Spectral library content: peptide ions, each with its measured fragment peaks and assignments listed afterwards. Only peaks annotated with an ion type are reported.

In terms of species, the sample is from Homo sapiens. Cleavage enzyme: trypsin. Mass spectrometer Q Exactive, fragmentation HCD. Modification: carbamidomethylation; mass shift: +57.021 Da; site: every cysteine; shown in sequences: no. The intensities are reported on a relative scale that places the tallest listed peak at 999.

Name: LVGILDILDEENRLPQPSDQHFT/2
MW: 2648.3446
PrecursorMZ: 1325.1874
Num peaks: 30
110.072 294 Imm-H
270.182 393 b3
285.135 169 internal HF
355.272 291 a4
383.267 255 b4
386.183 185 y3-H2O
404.195 470 y3
514.242 206 y4-H2O
515.226 203 y4-NH3
532.254 333 y4
565.238 192 internal PSDQH
611.379 308 b6
712.304 196 internal PSDQHF
724.463 234 b7
831.365 999 y7
1020.005 243 y17 2+
1050.543 260 b19-H2O 2+
1056.477 672 y9
1169.571 177 y10
1192.123 324 b21 2+
1265.667 354 b22 2+
1316.192 187 precursor-H2O 2+
1316.678 574 precursor-NH3 2+
1439.699 145 y12
1593.897 452 b14
1697.803 204 y14
1812.830 150 y15
1819.011 435 b16
1925.897 138 y16
2118.136 181 b19
Probability correct: 99%

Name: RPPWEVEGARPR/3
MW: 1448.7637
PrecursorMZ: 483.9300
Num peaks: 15
102.056 844 Imm-E
112.087 311 Imm-R-NH3
157.109 586 y1-H2O
175.119 971 y1
272.174 308 y2
278.670 938 y5 2+
392.726 542 y7 2+
431.895 323 y11 3+
477.927 464 precursor-H2O 3+
478.255 993 precursor-NH3 3+
539.303 275 y5-NH3
598.814 626 y10 2+
647.341 999 y11 2+
666.344 811 b5
668.348 274 y6-NH3
Probability correct: 99%